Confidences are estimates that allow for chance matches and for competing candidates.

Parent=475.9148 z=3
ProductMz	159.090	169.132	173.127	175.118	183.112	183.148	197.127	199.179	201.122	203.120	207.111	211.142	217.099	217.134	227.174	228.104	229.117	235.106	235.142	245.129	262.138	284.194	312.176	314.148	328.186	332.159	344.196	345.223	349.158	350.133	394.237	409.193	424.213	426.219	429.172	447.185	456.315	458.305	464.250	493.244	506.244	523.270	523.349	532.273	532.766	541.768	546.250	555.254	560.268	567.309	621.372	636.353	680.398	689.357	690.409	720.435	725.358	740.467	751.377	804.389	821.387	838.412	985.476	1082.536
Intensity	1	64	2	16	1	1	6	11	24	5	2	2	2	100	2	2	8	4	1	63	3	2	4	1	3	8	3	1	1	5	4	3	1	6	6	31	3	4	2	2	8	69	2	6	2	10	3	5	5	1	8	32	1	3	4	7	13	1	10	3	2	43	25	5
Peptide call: LMVPFSDIPNHR - 99%
Chemical formula: C64H100N18O17S | Calculated monoisotopic mass: 1424.7235 Da | Share of listed intensity explained: 84% | Bond coverage: 10 of 11 | Neutral mass: 1424.723 Da | Stretches of unproven order: L1-M2
Peak annotations: 175.118 = y1, 312.176 = y2, 426.219 = y3, 523.270 = y4, 262.138 = y4^2, 636.353 = y5, 751.377 = y6, 838.412 = y7, 985.476 = y8, 493.244 = y8^2, 1082.536 = y9, 541.768 = y9^2, 245.129 = b2, 344.196 = b3, 409.193 = y3-NH3, 506.244 = y4-NH3, 821.387 = y7-NH3, 532.766 = y9-H2O^2, 217.134 = a2, 169.132 = int. VP-CO, 183.148 = int. IP-CO, 197.127 = int. VP, 201.122 = int. DI-CO, 207.111 = int. FS-CO, 211.142 = int. IP, 229.117 = int. DI, 235.106 = int. FS, 314.148 = int. PFS-H2O, 332.159 = int. PFS, 349.158 = int. PNH, 350.133 = int. FSD, 447.185 = int. PFSD, 560.268 = int. PFSDI

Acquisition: The proteins underwent trypsin digestion. Which instrument and fragmentation? Q Exactive and HCD.